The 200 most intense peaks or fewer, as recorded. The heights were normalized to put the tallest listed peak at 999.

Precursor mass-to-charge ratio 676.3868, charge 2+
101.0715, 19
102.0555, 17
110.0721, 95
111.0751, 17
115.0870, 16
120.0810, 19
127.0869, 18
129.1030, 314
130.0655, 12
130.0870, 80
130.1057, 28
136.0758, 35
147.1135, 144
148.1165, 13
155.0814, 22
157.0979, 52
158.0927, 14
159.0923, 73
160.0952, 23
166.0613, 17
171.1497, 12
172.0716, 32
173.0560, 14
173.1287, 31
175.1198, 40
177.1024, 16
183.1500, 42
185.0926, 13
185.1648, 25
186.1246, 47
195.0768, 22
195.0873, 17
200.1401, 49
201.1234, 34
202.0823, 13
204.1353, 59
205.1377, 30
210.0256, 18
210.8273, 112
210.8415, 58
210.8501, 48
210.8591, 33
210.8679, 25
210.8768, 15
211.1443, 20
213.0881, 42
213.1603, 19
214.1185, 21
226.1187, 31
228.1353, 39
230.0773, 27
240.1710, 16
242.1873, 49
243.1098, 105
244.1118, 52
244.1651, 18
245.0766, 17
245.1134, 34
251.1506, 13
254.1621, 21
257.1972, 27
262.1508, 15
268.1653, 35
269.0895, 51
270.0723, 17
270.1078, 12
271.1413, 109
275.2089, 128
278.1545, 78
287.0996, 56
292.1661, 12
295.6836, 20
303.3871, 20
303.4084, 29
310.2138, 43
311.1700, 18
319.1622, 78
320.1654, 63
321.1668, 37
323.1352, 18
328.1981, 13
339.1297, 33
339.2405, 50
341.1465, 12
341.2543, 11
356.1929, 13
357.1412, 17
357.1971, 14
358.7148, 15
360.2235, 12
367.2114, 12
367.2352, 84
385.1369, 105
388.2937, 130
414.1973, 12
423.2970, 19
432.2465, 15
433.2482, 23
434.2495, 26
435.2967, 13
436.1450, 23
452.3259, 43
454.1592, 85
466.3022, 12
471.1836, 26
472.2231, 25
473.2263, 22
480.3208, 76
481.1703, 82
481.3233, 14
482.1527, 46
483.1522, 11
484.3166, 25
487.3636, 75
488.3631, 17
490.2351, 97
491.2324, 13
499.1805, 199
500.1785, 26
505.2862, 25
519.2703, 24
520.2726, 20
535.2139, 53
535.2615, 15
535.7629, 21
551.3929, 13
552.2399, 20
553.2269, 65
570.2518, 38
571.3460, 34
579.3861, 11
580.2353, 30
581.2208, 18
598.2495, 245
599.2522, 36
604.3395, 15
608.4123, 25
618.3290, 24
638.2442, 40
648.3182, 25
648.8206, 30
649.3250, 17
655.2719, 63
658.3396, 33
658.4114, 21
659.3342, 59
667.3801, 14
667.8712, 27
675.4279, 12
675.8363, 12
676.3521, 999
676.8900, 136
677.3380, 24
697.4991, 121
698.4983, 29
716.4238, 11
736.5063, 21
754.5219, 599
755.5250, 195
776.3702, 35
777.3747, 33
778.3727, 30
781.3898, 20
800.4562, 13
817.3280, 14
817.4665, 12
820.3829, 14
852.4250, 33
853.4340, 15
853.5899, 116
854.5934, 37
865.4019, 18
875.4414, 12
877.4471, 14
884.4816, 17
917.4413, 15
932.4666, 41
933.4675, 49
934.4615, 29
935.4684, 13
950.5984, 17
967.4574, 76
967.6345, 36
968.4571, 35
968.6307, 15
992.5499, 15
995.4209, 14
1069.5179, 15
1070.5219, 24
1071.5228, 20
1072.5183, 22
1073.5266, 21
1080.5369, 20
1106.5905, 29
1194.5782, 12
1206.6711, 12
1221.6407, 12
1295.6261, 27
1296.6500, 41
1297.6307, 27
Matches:
1. [-17.0265]-QTGDNVGPIVIKK	very high, 99%
PTMs: cyclisation to pyroglutamate on the N-terminus; Formula: C60H102N16O19; Matched intensity: 40%; Species: Drosophila melanogaster; Measured neutral mass: 1350.759 Da
Fragment annotation:
mz,ion
101.0715,imm. Q
129.1030,y1-18
130.0870,y1-17
130.1057,y1-18 13C
147.1135,y1
148.1165,y1 13C
185.0926,a2
195.0768,b2-18
213.0881,b2
257.1972,y2-18
268.1653,internal GPI
270.1078,b3
271.1413,internal NVG
275.2089,y2
287.0996,internal GDN
310.2138,internal PIV
341.2543,internal VIK
357.1412,a4
367.2352,internal VGPI
385.1369,b4
388.2937,y3
423.2970,internal PIVI
471.1836,a5
481.1703,b5-18
482.1527,b5-17
483.1522,b5-17 13C
484.3166,y9(2+)
487.3636,y4
488.3631,y4 13C
499.1805,b5
551.3929,internal PIVIK
570.2518,a6
580.2353,b6-18
581.2208,b6-17
598.2495,b6
599.2522,b6 13C
638.2442,b7-17
655.2719,b7
667.3801,prec-18(2+)
667.8712,prec-17(2+)
697.4991,y6
698.4983,y6 13C
754.5219,y7
755.5250,y7 13C
853.5899,y8
854.5934,y8 13C
865.4019,b9
967.6345,y9
968.6307,y9 13C

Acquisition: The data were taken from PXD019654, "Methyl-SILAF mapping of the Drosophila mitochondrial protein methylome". Material from Drosophila melanogaster was analysed. The digesting enzyme was trypsin. Fragmentation = HCD.